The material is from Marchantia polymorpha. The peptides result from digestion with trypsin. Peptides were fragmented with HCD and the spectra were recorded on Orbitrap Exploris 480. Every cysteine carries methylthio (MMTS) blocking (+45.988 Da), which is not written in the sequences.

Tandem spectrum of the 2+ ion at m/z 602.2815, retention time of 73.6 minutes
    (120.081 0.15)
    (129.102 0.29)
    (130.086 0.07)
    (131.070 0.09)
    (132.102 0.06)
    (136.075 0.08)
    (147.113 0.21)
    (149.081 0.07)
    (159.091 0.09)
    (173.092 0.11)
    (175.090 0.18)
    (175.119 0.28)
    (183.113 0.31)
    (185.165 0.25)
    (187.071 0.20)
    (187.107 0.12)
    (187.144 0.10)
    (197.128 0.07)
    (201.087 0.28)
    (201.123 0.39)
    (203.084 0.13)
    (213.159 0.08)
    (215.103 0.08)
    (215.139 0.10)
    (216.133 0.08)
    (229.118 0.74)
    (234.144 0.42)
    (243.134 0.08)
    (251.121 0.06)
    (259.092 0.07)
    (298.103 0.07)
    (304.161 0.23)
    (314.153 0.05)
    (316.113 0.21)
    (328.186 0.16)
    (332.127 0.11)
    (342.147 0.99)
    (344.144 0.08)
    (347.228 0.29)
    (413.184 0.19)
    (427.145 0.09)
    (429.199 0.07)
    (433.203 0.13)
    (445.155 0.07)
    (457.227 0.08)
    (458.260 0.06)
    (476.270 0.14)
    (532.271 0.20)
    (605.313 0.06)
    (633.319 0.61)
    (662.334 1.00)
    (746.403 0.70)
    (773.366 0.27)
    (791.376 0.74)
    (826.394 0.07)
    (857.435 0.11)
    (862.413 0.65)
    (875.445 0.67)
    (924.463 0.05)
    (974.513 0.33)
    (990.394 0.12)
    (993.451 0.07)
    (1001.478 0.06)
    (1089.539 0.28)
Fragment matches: y1 (147.113), y2 (234.144), y3 (347.228), y4 (476.270), y5 (605.313), y6 (662.334), y7 (791.376), y8 (862.413), y9 (993.451), b3 (342.147), b4 (413.184), y1-H2O (129.102), y1-NH3 (130.086), y2-H2O (216.133), y4-H2O (458.260), y7-H2O (773.366), a2 (183.113), a3 (314.153), EGE-H2O internal (298.103), EGE internal (316.113), MAE internal (332.127), GEEL internal (429.199), EGEE internal (445.155)
Top candidate: (pyro)-QVMAEGEELSK
Confidence: 0.99
Molecular formula: C50H82N12O20S
Monoisotopic mass: 1202.5489 Da
Cleavages seen: 9 of 10
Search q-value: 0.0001
Protein: TATA element modulatory factor 1 TATA binding domain-containing protein (AXG93_3017s1040, A0A176WHG9)
Residues: 419-429
Species: Marchantia polymorpha
Probably co-isolated: LDVELTVEER/2 at m/z 601.82, with y1 (175.119), b2 (229.118), y2 (304.161), b3 (328.186), y3 (433.203), b4 (457.227), y4 (532.271), y5 (633.319), y6 (746.403), y7 (875.445), y8 (974.513), y9 (1089.539)